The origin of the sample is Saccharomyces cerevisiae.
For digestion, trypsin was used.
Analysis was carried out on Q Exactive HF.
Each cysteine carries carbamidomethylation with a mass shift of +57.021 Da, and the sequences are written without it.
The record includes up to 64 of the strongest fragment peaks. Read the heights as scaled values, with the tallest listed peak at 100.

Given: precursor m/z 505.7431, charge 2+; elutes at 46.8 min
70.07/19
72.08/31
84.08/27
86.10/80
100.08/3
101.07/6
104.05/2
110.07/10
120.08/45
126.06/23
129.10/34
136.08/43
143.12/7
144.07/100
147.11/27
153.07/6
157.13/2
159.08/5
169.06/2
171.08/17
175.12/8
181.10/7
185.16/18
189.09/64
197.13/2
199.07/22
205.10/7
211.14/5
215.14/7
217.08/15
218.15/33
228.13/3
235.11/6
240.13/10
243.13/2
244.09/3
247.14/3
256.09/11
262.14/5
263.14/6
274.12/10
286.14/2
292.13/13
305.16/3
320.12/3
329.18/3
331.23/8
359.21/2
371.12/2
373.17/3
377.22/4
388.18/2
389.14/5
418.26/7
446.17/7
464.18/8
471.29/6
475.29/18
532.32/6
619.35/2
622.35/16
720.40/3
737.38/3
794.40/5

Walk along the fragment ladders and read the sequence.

Charge 2+ and m/z 505.7431 put the neutral mass of the precursor at 1009.472 Da.

y-ion series, C-terminus onward, starting at 19.018 (water plus a proton):
y1 147.11: +128.09 = K
y2 218.15: +71.04 = A
y3 331.23: +113.08 = L/I
y4 418.26: +87.03 = S
y5 475.29: +57.03 = G
y6 622.35: +147.06 = F
y7 737.38: +115.03 = D
y8 794.40: +57.02 = G
Remainder from the last y ion to MH+: 216.08 = tentatively D + T, or E + S, order unknown

These steps get as far as (216.08 Da)GDFGSLAK, leaving the gaps open. Read L as L or I.

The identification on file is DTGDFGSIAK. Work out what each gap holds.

216.08 = DT (calculated 216.075)
The whole peptide comes to 1009.472 Da, against 1009.472 measured.

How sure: 0.99
Ions assigned: 147.11 [y1 +K] | 218.15 [y2 +A] | 331.23 [y3 +I] | 418.26 [y4 +S] | 475.29 [y5 +G] | 622.35 [y6 +F] | 737.38 [y7 +D] | 794.40 [y8 +G] | 217.08 [b2 +DT] | 129.10 [y1-H2O] | 199.07 [b2-H2O] | 256.09 [b3-H2O] | 371.12 [b4-H2O] | 189.09 [a2] | 159.08 [int(TG)] | 205.10 [int(FG)] | 274.12 [int(FGS-H2O)] | 292.13 [int(FGS)] | 320.12 [int(GDF)] | 329.18 [int(GSIA)] | 84.08 [imm(K-NH3)] | 86.10 [imm(L/I)] | 120.08 [imm(F)]